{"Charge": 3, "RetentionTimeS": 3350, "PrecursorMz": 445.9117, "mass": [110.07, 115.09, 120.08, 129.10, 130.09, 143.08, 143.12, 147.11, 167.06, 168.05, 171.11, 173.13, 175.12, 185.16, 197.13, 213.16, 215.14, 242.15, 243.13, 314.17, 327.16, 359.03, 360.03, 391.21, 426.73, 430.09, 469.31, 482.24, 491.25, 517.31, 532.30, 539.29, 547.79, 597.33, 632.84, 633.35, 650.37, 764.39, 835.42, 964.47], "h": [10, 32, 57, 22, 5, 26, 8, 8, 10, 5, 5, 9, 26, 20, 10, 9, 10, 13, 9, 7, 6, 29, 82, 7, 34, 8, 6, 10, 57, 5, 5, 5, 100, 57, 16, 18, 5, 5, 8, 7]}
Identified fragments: a2 = 115.09 | Imm-F = 120.08 | b2 = 143.08 | AV-CO internal = 143.12 | AV internal = 171.11 | y1 = 175.12 | VL-CO internal = 185.16 | VL internal = 213.16 | LE-CO internal = 215.14 | b3 = 242.15 | LE internal = 243.13 | LEA internal = 314.17 | y6^2+ = 391.21 | y7^2+ = 426.73 | y8-H2O^2+ = 482.24 | y8^2+ = 491.25 | y4-NH3 = 532.30 | y9^2+ = 547.79 | y10^2+ = 597.33 | y11^2+ = 632.84 | y5-NH3 = 633.35 | y5 = 650.37 | y6-NH3 = 764.39 | y7-NH3 = 835.42 | y8-NH3 = 964.47
Possible peptides:
#1 AAVLEAMTAFRR (99%)
Formula: C58H98N18O16S; Monoisotopic mass: 1334.7129 Da; Mass error: +0.3 ppm; Cleavages seen: 8 of 11; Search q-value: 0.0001; Species: Homo sapiens; Observed mass: 1334.713 Da; Order not shown by the fragments: T8-R11

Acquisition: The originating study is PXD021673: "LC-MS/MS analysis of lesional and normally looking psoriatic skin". Sample origin: Homo sapiens. Experimental condition: material: healthy skin; clinical group: healthy volunteer. Protease for the digest: trypsin. The instrument in this experiment was Q Exactive; ions were fragmented by HCD.